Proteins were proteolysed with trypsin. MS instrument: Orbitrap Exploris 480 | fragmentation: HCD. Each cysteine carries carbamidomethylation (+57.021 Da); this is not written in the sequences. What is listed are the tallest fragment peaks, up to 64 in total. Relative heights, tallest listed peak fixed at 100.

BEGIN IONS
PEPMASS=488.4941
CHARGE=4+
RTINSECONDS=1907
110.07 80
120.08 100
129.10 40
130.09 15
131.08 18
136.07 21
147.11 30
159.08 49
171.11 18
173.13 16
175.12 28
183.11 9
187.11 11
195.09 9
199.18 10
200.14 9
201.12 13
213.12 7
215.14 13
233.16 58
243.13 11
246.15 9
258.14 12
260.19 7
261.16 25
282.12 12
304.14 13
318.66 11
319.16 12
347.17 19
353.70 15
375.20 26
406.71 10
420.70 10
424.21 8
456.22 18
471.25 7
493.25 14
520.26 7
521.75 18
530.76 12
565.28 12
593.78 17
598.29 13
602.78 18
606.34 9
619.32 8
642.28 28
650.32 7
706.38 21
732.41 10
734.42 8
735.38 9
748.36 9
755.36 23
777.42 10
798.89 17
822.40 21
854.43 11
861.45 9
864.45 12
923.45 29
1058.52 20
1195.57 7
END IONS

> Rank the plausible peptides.
#1 TGVPTNSVHGFVIGEHGDK, confident, 99%

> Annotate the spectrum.
  120.08 imm F
  110.07 imm H
  159.08 b2
  129.10 y1-H2O
  147.11 y1
  642.28 y6
  755.36 y7
  1058.52 y10
  131.08 a2
  171.11 internal IG
  456.22 y4
  798.89 y15²⁺
  130.09 y1-NH3
  598.29 y11²⁺
  319.16 y3
  258.14 b3
  565.28 y16³⁺
  854.43 y8
  187.11 internal SV
  195.09 internal HG
  748.36 y14²⁺
  424.21 y16⁴⁺
  1195.57 y11